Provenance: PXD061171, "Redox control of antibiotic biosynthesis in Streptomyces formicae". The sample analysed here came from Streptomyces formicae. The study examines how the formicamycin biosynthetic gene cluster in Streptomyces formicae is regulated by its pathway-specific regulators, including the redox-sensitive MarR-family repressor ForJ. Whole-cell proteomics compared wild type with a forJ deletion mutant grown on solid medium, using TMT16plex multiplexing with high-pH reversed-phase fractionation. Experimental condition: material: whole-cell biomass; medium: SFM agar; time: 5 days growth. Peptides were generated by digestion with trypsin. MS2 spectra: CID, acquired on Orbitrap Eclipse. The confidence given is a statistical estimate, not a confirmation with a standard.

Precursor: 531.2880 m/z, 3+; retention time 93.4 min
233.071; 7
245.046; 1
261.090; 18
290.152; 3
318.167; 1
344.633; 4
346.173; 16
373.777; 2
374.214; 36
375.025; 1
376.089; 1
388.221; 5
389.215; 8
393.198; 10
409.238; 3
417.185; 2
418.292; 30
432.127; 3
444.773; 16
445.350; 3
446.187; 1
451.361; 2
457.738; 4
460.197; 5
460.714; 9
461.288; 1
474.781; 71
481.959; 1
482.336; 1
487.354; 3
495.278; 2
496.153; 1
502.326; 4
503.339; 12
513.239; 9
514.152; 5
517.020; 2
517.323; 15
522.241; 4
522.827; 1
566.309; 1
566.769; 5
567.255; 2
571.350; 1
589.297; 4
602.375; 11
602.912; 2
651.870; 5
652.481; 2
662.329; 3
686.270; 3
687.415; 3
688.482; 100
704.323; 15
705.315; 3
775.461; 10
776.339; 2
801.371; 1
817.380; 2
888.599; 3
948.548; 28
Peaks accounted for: 290.152 y2, 389.215 y3, 589.297 y5, 704.323 y6, 817.380 y7, 418.292 b1, 775.461 b4, 705.315 y6 isotope
Candidate: [TMTpro]-LEDLLDEAVDR
Probability correct: 90%
Modifications: a TMTpro tag on the N-terminus | Precursor mass error: -0.2 ppm | Bond coverage: 6 of 10 | From protein: Arginine--tRNA ligase (argS, A0A291QCZ5) | Position in protein: 400-410 | Species: Streptomyces formicae | Residues whose order the peaks leave open: E2-L4, E7-A8, D10-R11